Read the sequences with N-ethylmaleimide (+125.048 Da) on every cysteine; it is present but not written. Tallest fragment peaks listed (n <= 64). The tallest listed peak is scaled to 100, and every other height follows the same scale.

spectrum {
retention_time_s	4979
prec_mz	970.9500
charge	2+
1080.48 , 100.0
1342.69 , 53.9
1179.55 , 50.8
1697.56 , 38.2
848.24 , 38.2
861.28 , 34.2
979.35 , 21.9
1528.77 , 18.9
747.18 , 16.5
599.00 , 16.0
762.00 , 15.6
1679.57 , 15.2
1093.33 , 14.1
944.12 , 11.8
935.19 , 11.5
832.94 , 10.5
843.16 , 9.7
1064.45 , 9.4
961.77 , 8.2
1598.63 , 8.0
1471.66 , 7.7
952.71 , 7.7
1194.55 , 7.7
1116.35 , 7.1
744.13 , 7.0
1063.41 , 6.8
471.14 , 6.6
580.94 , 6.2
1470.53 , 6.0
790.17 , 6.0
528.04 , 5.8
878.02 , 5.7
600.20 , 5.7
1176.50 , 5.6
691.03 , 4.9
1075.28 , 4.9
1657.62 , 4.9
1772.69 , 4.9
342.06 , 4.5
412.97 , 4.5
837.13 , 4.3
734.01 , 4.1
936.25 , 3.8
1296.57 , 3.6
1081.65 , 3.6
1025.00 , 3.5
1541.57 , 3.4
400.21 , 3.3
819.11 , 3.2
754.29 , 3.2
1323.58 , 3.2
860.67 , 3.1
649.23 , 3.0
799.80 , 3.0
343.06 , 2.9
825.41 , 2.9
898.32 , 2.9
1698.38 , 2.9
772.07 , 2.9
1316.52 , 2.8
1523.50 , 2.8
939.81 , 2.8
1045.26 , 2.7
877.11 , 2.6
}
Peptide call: APDEGEYVTMTFEAGVPK
Certainty: 0.99
Modified residues: none; Elemental formula: C86H129N19O30S; Calculated mass: 1939.8873 Da; Explained intensity: 81%; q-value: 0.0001
Assignments: y4+ = 400.21, b4+ = 412.97, y5+ = 471.14, b6+ = 599.00, b7-H2O+ = 744.13, y7+ = 747.18, b7+ = 762.00, b8-H2O+ = 843.16, y8+ = 848.24, b8+ = 861.28, y17++ = 935.19, b9-H2O+ = 944.12, precursor-H2O++ = 961.77, y9+ = 979.35, y10-NH3+ = 1063.41, b10-H2O+ = 1075.28, y10+ = 1080.48, y10+ 13C = 1081.65, b10+ = 1093.33, b11-H2O+ = 1176.50, y11+ = 1179.55, b11+ = 1194.55, b12-H2O+ = 1323.58, y12+ = 1342.69, b13+ = 1470.53, y13+ = 1471.66, b14-H2O+ = 1523.50, y14+ = 1528.77, b14+ = 1541.57, b15+ = 1598.63, y15+ = 1657.62, b16-H2O+ = 1679.57, b16+ = 1697.56, b16+ 13C = 1698.38, y16+ = 1772.69

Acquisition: Digestion of the proteins employed trypsin. Mass spectrometer: Orbitrap Fusion Lumos. Fragmentation method: CID. Fragment tolerance: 0.5 m/z.